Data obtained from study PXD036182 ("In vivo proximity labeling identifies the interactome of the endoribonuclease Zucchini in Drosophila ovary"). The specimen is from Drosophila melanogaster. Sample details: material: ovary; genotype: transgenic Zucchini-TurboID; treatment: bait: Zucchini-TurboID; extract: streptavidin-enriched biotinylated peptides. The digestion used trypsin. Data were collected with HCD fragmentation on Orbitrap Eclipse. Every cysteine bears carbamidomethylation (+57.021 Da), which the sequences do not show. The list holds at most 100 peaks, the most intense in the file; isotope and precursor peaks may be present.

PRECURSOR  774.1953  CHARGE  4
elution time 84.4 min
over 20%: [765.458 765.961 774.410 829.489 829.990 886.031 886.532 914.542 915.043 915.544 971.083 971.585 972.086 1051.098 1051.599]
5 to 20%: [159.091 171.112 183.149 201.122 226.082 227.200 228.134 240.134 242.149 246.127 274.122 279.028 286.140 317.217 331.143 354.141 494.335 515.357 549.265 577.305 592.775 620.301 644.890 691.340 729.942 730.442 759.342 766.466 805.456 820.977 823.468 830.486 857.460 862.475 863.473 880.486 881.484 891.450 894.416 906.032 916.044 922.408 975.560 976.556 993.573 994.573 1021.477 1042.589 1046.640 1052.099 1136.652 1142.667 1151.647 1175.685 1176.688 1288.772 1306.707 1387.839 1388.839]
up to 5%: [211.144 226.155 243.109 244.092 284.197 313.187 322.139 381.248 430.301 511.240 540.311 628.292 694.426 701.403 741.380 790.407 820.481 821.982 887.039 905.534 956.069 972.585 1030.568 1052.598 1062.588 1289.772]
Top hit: ENQKPLLGICLGLQAAVIEFARNKLGLK [99%]
Mods: only the fixed ones; Monoisotopic mass: 3092.7532 Da; Mass error: -0.4 ppm; Protein's organism: Drosophila melanogaster; Observed mass: 3092.752 Da
Ions assigned: 171.11: int(LG), 183.15: int(PL-CO), 211.14: int(PL), 226.08: b2-H2O, 226.16: int(KP), 242.15: int(LQ), 243.11: int(NQ), 244.09: b2, 246.13: int(IC-CO), 274.12: int(IC), 284.20: int(LLG), 313.19: int(LQA), 317.22: y3, 331.14: int(GIC), 354.14: b3-H2O, 381.25: int(PLLG), 430.30: y4, 494.34: int(PLLGI), 577.31: b10++, 644.89: y11++, 694.43: y12++, 729.94: y13++, 730.44: y13++ isotope, 765.46: y14++, 765.96: y14++ isotope, 766.47: y14++ 2nd isotope, 805.46: b7-H2O, 820.48: y15-H2O++, 820.98: y15-NH3++, 823.47: b7, 829.49: y15++, 829.99: y15++ isotope, 830.49: y15++ 2nd isotope, 862.48: b8-H2O, 863.47: b8-H2O isotope, 880.49: b8, 881.48: b8 isotope, 886.03: y16++, 886.53: y16++ isotope, 887.04: y16++ 2nd isotope, 905.53: y17-H2O++, 906.03: y17-NH3++, 914.54: y17++, 915.04: y17++ isotope, 915.54: y17++ 2nd isotope, 916.04: y17++ 3rd isotope, 971.08: y18++, 971.59: y18++ isotope, 972.09: y18++ 2nd isotope, 972.59: y18++ 3rd isotope, 975.56: b9-H2O, 976.56: b9-H2O isotope, 993.57: b9, 994.57: b9 isotope, 1042.59: y19-NH3++, 1046.64: y9, 1051.10: y19++, 1051.60: y19++ isotope, 1052.10: y19++ 2nd isotope, 1052.60: y19++ 3rd isotope, 1175.69: y10, 1176.69: y10 isotope, 1288.77: y11, 1289.77: y11 isotope, 1387.84: y12, 1388.84: y12 isotope